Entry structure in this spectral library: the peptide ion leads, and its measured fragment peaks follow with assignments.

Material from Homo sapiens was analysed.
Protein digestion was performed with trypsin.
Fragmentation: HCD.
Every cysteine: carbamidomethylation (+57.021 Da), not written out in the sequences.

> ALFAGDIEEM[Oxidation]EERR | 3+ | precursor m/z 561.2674
    120.081 153 = imm(F)
    157.134 357 = a2
    175.119 11 = y1
    185.129 197 = b2
    191.119 48 = int FA-CO
    219.113 34 = int FA
    233.164 16 = int LF-CO
    261.160 14 = int LF
    286.158 11
    287.175 30
    331.221 14 = y2
    332.198 76 = b3
    403.237 16 = b4
    499.893 67 = y12+++
    500.228 105 = y12+++ 13C
    522.260 23 = y8-CH4SO++
    537.922 13
    541.253 11
    554.261 50 = y8++
    608.285 67 = y10-CH4SO++
    611.776 19 = y9++
    640.284 351 = y10++
    643.804 66 = y11-CH4SO++
    675.803 397 = y11++
    717.339 167 = y12-CH4SO++
    740.827 16 = y12-NH3++
    741.327 18 = y12-NH3++ 13C
    749.337 941 = y12++
    749.838 1000 = y12++ 13C
    805.880 14 = y13++
    806.378 16 = y13++ 13C
ID confidence: 0.99

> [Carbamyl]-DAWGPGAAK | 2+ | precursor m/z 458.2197
    102.055 87
    104.053 97
    115.051 99
    129.102 564 = y1-H2O
    130.086 149 = y1-NH3
    131.045 311 = a1
    136.076 79
    143.118 71
    145.061 72
    147.113 314 = y1
    155.127 65
    157.097 90
    159.040 383 = b1
    159.077 112
    159.092 947 = imm(W)
    173.056 88
    175.108 228
    175.119 88
    185.128 224
    187.087 82
    199.181 84
    211.021 139
    213.160 84
    218.150 90 = y2
    227.176 93
    230.077 140 = b2
    230.150 85
    233.113 81
    247.129 64
    248.161 395
    255.072 97
    258.124 70
    280.129 144
    288.192 198
    298.140 165
    298.213 74
    323.135 169
    324.119 84
    329.029 66
    335.172 218 = y7-NH3++
    341.146 150
    341.217 76
    343.161 66
    343.685 91 = y7++
    345.212 91
    354.178 71
    370.151 143
    402.246 88
    405.176 78
    418.266 430
    426.672 68
    427.169 117
    435.683 95
    443.262 240 = y5
    449.188 84
    500.283 1000 = y6
    529.298 234
    546.325 125
    556.310 124
    686.363 339 = y7
    700.298 86
    756.425 92
    757.334 234
    757.403 101 = y8
ID confidence: 0.99

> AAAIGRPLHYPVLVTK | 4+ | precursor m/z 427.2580
    110.072 405 = imm(H)
    115.087 613 = a2
    129.102 216 = y1-H2O
    130.086 137 = y1-NH3
    136.076 627 = imm(Y)
    136.086 79
    143.082 386 = b2
    147.113 195 = y1
    157.134 212
    164.082 63
    169.133 281 = int PV-CO
    187.145 90
    197.129 347 = int PV
    230.150 106 = y2-H2O
    248.160 360 = y2
    310.213 488 = int PVL
    320.724 193
    323.710 125
    328.721 253 = y6++
    337.709 109
    347.229 210 = y3
    359.230 474
    373.227 420
    381.287 99
    394.748 231
    408.745 187
    409.241 62
    409.290 155
    440.763 141
    441.255 71
    454.759 275
    460.313 303 = y4
    476.279 66
    490.276 90
    503.287 89
    510.329 64 = int PVLVT
    517.299 102
    521.985 167 = y14+++
    533.331 128
    538.813 80
    552.821 146
    554.380 89
    559.383 120 = y5
    561.325 102
    574.340 73
    580.393 87
    588.337 76
    608.390 268
    609.377 140
    609.863 122
    640.439 280
    656.434 1000 = y6
    674.410 113
    679.426 150
    690.411 259 = y12++
    717.450 75
    745.446 436
    750.463 103 = b8
    816.482 175
    819.496 196 = y7
    837.465 64
    880.517 64
    908.510 163
    979.542 63
ID confidence: 0.99

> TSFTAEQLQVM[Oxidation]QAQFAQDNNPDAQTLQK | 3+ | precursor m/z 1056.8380
    120.082 192 = imm(F)
    147.114 118 = y1
    200.104 106 = int QA
    257.162 68 = y2-H2O
    258.145 163 = y2-NH3
    275.173 185 = y2
    276.102 126 = int M[Oxidation]Q
    318.147 148 = b3-H2O
    328.162 69 = int QAQ
    347.173 78 = int AQF
    375.169 80 = int QVM[Oxidation]
    388.257 180 = y3
    412.185 104 = int PDAQ
    419.195 100 = b4-H2O
    437.205 122 = b4
    446.207 63 = int VM[Oxidation]QA
    472.226 110
    475.199 72 = int M[Oxidation]QAQ
    489.307 325 = y4
    490.241 132
    490.304 145
    508.240 116 = b5
    557.242 90
    574.267 81
    601.268 66
    617.366 152 = y5
    619.276 107 = b6-H2O
    637.288 110 = b6
    688.407 212 = y6
    726.349 64
    747.326 93 = b7-H2O
    765.346 208 = b7
    803.433 67 = y7
    842.399 68
    843.404 72
    850.423 67 = y15-H2O++
    860.420 158 = b8-H2O
    861.411 112 = b8-NH3
    878.432 234 = b8
    883.454 61 = y8-NH3
    900.482 1000 = y8
    944.456 68
    988.477 109 = b9-H2O
    1006.484 141 = b9
    1014.527 206 = y9
    1015.518 173
    1016.504 75
    1087.547 86 = b10-H2O
    1105.561 205 = b10
    1128.575 179 = y10
    1129.557 156
    1243.596 339 = y11
    1252.592 73 = b11
    1354.632 158 = y12-NH3
    1356.615 63
    1371.660 176 = y12
    1425.656 70 = y13-NH3
    1442.702 213 = y13
    1443.695 270 = y13 13C
    1451.701 93 = b13
    1452.677 69
    1589.776 132 = y14
    1590.766 161 = y14 13C
    1718.808 62
ID confidence: 0.99